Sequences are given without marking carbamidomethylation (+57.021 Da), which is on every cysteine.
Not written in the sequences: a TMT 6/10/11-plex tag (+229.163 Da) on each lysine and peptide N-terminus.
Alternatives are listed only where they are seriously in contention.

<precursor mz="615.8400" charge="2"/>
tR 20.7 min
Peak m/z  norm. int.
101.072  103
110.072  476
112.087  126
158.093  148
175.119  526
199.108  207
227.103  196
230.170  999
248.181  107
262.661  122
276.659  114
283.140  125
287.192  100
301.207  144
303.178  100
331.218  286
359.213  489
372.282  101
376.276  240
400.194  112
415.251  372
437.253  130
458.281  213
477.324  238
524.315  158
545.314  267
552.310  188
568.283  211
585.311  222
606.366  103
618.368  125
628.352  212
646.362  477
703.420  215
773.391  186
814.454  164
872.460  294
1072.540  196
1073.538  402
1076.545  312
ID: EVSTPANQR, high
Calculated monoisotopic mass: 1229.6567 Da
Precursor error: +7.1 ppm
Intensity explained: 59%
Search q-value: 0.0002
Measured neutral mass: 1229.665 Da
Order not fixed by the main ion series: P5-A6
Assigned peaks: 175.12 y1, 303.18 y2, 585.31 y5, 773.39 y7, 872.46 y8, 359.21 b1, 458.28 b2, 545.31 b3, 646.36 b4, 814.45 b6, 158.09 y1-17, 400.19 y3-17, 568.28 y5-17, 628.35 b4-18, 331.22 a1, 618.37 a4, 199.11 int(TP), 283.14 int(PAN), 101.07 immonium Q, 112.09 immonium R-17, 230.17 tag ion

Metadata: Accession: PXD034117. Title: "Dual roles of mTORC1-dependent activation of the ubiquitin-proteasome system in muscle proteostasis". Taxon: Mus musculus. Sample details: material: skeletal muscle. The protease here was trypsin. These spectra were measured on Q Exactive HF.